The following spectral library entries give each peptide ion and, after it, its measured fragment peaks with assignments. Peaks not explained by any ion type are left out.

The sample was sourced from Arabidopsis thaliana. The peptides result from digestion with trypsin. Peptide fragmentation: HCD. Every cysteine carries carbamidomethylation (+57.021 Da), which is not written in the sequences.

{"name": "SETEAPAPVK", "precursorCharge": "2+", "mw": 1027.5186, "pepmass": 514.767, "Mz": [102.054,129.102,130.086,147.112,169.096,169.133,189.087,197.129,203.102,213.086,217.081,231.097,246.180,300.118,302.134,318.129,343.234,365.218,414.270,429.162,511.324,582.360,711.404,812.450], "intensity": [75,558,216,467,88,156,841,176,170,86,576,244,80,95,130,87,1000,108,119,81,810,572,228,580], "assignment": ["E immonium","y1-H2O","y1-NH3","y1","AP internal","PV-CO internal","a2","PV internal","ET-CO internal","ET-H2O internal","b2","ET internal","y2","b3-H2O","TEA internal","b3","y3","PAPV internal","y4","b4-H2O","y5","y6","y7","y8"]}
Estimated confidence: 99%

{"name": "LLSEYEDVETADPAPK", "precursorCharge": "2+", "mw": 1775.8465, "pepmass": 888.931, "Mz": [147.113,189.087,199.180,201.123,217.082,226.155,227.175,244.165,265.118,293.113,296.196,312.155,314.208,315.203,330.165,380.145,408.140,412.256,425.239,443.249,493.232,527.284,598.317,699.371,828.410,927.478,1042.504,1153.528,1171.545,1334.616,1550.687], "intensity": [50,54,374,50,136,64,242,524,52,102,51,54,58,68,49,113,67,1000,44,45,44,77,44,121,207,153,227,42,204,155,140], "assignment": ["y1","SE-CO internal","a2","LS internal","SE internal","y2-H2O","b2","y2","EY-CO internal","EY internal","b3-H2O","LSE-H2O internal","b3","y3","LSE internal","SEY internal","YED internal","y4","b4-H2O","b4","LSEY internal","y5","y6","y7","y8","y9","y10","y11-H2O","y11","y12","y14"]}
Estimated confidence: 99%

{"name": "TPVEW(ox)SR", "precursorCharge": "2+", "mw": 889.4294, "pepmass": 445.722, "Mz": [158.091,171.112,175.118,199.107,245.124,262.150,464.224,575.257,593.268,692.337,789.388], "intensity": [113,440,752,197,132,108,338,187,893,1000,220], "assignment": ["y1-NH3","a2","y1","b2","y2-NH3","y2","y3","y4-H2O","y4","y5","y6"]}
Estimated confidence: 90%

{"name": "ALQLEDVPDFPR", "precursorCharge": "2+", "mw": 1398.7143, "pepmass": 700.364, "Mz": [157.133,175.119,185.128,197.128,214.155,225.121,242.149,243.132,245.076,255.145,272.171,313.187,360.152,419.240,614.287,631.319,730.388,845.414,974.456,1087.537,1198.570], "intensity": [369,110,244,117,137,82,181,72,106,126,190,337,72,762,91,1000,859,575,627,574,88], "assignment": ["a2","y1","b2","VP internal","LQ-CO internal","LE-H2O internal","LQ internal","LE internal","ED internal","y2-NH3","y2","b3","PDF internal","y3","y5-NH3","y5","y6","y7","y8","y9","y10-NH3"]}
Estimated confidence: 99%